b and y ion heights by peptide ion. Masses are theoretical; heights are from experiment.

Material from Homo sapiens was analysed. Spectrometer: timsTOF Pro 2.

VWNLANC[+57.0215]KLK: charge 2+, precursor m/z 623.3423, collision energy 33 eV
286.1550=0.606 [b2]
388.2918=0.359 [y3]
400.1979=0.323 [b3]
548.3225=0.318 [y4]
662.3654=1.000 [y5]
733.4025=0.460 [y6]
846.4866=0.621 [y7]
960.5295=0.702 [y8]
1146.6088=0.045 [y9]

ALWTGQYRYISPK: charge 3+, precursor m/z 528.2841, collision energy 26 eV
331.1976=0.254 [y3]
488.7536=0.028 [b8^2]
529.2769=0.439 [b5]
556.2984=0.477 [y9^2]
606.8222=0.298 [y10^2]
607.3450=0.223 [y5]
626.8273=0.348 [b10^2]
670.3433=0.132 [b11^2]
699.8619=1.000 [y11^2]
763.4461=0.182 [y6]
926.5094=0.317 [y7]

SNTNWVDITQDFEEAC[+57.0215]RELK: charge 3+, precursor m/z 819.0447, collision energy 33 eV
303.1299=0.515 [b3]
417.1729=0.465 [b4]
545.3406=0.335 [y4]
591.2846=0.530 [y9^2]
603.2521=0.100 [b5]
763.3512=0.520 [y12^2]
819.8932=0.435 [y13^2]
877.4067=0.975 [y14^2]
905.4509=0.735 [y7]
926.9409=0.945 [y15^2]
1019.9806=1.000 [y16^2]
1034.4935=0.095 [y8]
1077.0021=0.325 [y17^2]
1098.4685=0.580 [b18^2]
1127.5259=0.615 [y18^2]
1181.5619=0.430 [y9]

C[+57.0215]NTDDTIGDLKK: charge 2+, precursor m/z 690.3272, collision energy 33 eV
376.1285=0.675 [b3]
560.3402=0.737 [y5]
673.4243=0.474 [y6]
707.2301=0.562 [b6]
774.4720=1.000 [y7]
889.4989=0.807 [y8]
992.3625=0.079 [b9]
1004.5259=0.842 [y9]
1105.4467=0.640 [b10]
1105.5735=0.562 [y10]

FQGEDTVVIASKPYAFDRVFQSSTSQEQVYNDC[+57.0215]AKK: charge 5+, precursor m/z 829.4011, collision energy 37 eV
276.1343=0.906 [b2]
499.2422=0.539 [y8^2]
506.2755=0.573 [y4]
735.3381=0.778 [y12^2]
735.3454=0.709 [y6]
777.3414=0.872 [b7]
829.3779=1.000 [y14^2]
898.4088=0.795 [y7]
997.4772=0.615 [y8]
1060.5310=0.436 [b10]
1062.5416=0.556 [b19^2]
1125.5358=0.607 [y9]
1243.6212=0.820 [b22^2]
1254.5784=0.880 [y10]

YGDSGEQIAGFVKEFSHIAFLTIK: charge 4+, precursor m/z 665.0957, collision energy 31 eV
221.0921=0.587 [b2]
336.1190=0.408 [b3]
423.1510=0.481 [b4]
471.7922=0.187 [y8^2]
474.3286=0.328 [y4]
480.1725=0.400 [b5]
515.3082=0.583 [y9^2]
588.8424=0.438 [y10^2]
621.3970=0.306 [y5]
692.4341=0.217 [y6]
717.4112=0.285 [y12^2]
737.2737=0.298 [b7]
766.9454=0.272 [y13^2]
840.4796=0.375 [y14^2]
850.3577=0.255 [b8]
868.9904=1.000 [y15^2]
904.5089=0.396 [y16^2]
961.0509=0.413 [y17^2]
978.4163=0.404 [b10]
1025.0802=0.208 [y18^2]
1161.6283=0.247 [y21^2]

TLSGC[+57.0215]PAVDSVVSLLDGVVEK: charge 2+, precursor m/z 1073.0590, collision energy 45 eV
375.2238=0.426 [y3]
519.2231=0.835 [b5]
531.3137=0.374 [y5]
646.3406=0.156 [y6]
687.3130=0.817 [b7]
759.4247=1.000 [y7]
786.3815=0.452 [b8]
959.5408=0.800 [y9]
988.4404=0.443 [b10]
1058.6093=0.174 [y10]
1087.5088=0.730 [b11]
1157.6776=0.939 [y11]
1244.7096=0.487 [y12]
1359.7366=0.183 [y13]
1458.8051=0.687 [y14]
1626.8949=0.783 [y16]

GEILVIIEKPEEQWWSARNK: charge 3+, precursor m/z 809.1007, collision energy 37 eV
300.1554=0.830 [b3]
381.2063=0.424 [y6^2]
413.2395=0.785 [b4]
474.2459=0.406 [y7^2]
488.2939=0.336 [y4]
512.3079=0.676 [b5]
538.2752=0.373 [y8^2]
575.3260=0.176 [y5]
602.7965=0.264 [y9^2]
625.3920=0.385 [b6]
715.8442=0.403 [y11^2]
738.4760=0.073 [b7]
761.4053=0.597 [y6]
779.8917=0.224 [y12^2]
844.4130=0.221 [y13^2]
867.5186=0.164 [b8]
900.9550=0.294 [y14^2]
957.4971=1.000 [y15^2]
1007.0312=0.333 [y16^2]
1063.5732=0.439 [y17^2]
1075.5432=0.209 [y8]
1120.1154=0.200 [y18^2]
1430.6812=0.118 [y11]
1478.8101=0.091 [b13]
1558.7761=0.161 [y12]

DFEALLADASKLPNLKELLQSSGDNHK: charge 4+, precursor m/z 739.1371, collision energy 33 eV
392.1452=0.366 [b3]
463.1823=0.930 [b4]
513.2416=0.387 [y4]
570.2631=0.465 [y5]
576.2664=0.683 [b5]
686.3614=0.838 [b13^2]
689.3505=0.458 [b6]
734.8914=0.387 [y13^2]
744.3271=1.000 [y7]
791.9128=0.951 [y14^2]
840.4392=0.824 [y15^2]
872.3857=0.282 [y8]
875.4146=0.718 [b8]
985.4697=0.747 [y9]
1004.5447=0.162 [y18^2]
1033.4836=0.352 [b10]
1097.5768=0.669 [y20^2]
1098.5538=0.366 [y10]
1105.6069=0.634 [b20^2]
1274.6627=0.451 [b12]

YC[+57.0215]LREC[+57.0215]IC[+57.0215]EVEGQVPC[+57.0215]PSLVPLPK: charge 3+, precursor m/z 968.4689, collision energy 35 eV
244.1656=0.175 [y2]
324.1013=0.211 [b2]
437.1853=0.130 [b3]
454.3024=0.434 [y4]
553.3708=0.135 [y5]
554.3152=1.000 [y10^2]
578.2408=0.238 [b8^2]
603.8494=0.292 [y11^2]
642.7621=0.286 [b9^2]
667.8787=0.192 [y12^2]
692.2963=0.204 [b10^2]
696.3894=0.019 [y13^2]
722.3290=0.130 [b5]
756.8176=0.190 [b11^2]
760.9107=0.156 [y14^2]
785.3284=0.282 [b12^2]
849.3577=0.253 [b13^2]
850.5397=0.090 [y8]
898.8918=0.722 [b14^2]
954.9815=0.170 [y17^2]
1010.5703=0.097 [y9]
1107.6230=0.455 [y10]
1206.6915=0.149 [y11]
1225.5522=0.230 [b20^2]
1383.5854=0.149 [b10]